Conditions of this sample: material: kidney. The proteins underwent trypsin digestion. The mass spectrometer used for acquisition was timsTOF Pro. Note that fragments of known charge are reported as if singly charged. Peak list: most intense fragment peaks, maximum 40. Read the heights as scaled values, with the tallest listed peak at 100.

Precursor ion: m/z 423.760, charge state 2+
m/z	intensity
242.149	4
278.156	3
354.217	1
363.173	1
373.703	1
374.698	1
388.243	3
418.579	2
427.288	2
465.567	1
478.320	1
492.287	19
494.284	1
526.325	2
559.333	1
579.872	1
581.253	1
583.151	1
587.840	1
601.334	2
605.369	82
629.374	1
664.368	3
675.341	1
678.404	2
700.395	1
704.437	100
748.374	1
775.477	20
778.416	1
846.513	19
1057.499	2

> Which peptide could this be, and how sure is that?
{"AAVLK[+86.0368]MK": "very likely", "AAVLKMK[+86.0368]": "long shot"}
Same sequence; the site is what is uncertain.

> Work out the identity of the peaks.
704.437	y(5)+
605.369	y(4)+
775.477	y(6)+
846.513	parent+
492.287	y(3)+
242.149	b(3)+
278.156	y(2)+
388.243	y(6)++
700.395	b(6)+

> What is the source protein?
WW domain-binding protein 11 (Wbp11, Q923D5), residues 42 to 48.

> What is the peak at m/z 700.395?
m/z 700.395 is due to b(6)+, that is, the first 6 residues (AAVLKM), charge 1+.